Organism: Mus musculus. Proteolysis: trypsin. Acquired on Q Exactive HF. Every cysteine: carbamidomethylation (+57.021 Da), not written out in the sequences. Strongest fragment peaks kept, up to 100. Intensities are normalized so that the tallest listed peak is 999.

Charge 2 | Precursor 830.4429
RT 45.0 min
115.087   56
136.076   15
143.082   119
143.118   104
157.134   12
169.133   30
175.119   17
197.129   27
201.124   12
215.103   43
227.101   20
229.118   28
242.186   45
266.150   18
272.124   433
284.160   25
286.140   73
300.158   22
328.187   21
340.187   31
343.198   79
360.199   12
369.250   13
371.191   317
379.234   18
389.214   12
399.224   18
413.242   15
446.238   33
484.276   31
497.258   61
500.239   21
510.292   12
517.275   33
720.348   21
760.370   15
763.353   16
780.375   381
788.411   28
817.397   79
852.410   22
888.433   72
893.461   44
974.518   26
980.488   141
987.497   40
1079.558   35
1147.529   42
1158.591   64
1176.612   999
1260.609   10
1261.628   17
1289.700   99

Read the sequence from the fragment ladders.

The precursor appears at m/z 830.4429 with charge 2+; its neutral mass is 1658.871 Da.

We read the y series from the C-terminus, starting from water plus a proton (19.018):
y1 175.119: +156.101 = R
y3 360.199: +185.080 = a gap, perhaps A + N, or G + Q
y4 497.258: +137.059 = H
y(n) 780.375: +283.117 = a gap, perhaps P + W
y(n) 893.461: +113.086 = L/I
y(n) 980.488: +87.027 = S
y(n) 1079.558: +99.070 = V
y(n) 1176.612: +97.054 = P
y(n) 1289.700: +113.088 = L/I
What remains between the final y ion and the whole peptide (MH+)? 370.18 = a stretch of undetermined residues

Take a proton (1.007) as the start and read the b series from the N-terminus:
b(n) 143.082: +142.075 = possibly A + A
b(n) 272.124: +129.042 = E
b(n) 371.191: +99.067 = V
b(n) 484.276: +113.085 = L/I

From these steps alone: [142.075]EVLPVSL[283.117]H[185.080]R. Read L as L or I.

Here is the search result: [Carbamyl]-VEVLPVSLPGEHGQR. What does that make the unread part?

- [Carbamyl]-V: calculated 142.074, observed 142.075
- PGE: calculated 283.117, observed 283.117
- GQ: calculated 185.080, observed 185.080
Calculated mass 1658.874 Da; observed 1658.871 Da.

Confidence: good
Peak identities: 115.09 a1 | 143.08 b1 | 169.13 int(PV-CO) | 175.12 y1 | 197.13 int(PV) | 201.12 int(SL) | 229.12 int(EV) | 266.15 int(PVS-H2O) | 272.12 b2 | 284.16 int(PVS) | 343.20 a3 | 360.20 y3 | 371.19 b3 | 484.28 b4 | 497.26 y4 | 763.35 y7-NH3 | 780.38 y7 | 893.46 y8 | 980.49 y9 | 1079.56 y10 | 1158.59 y11-H2O | 1176.61 y11 | 1289.70 y12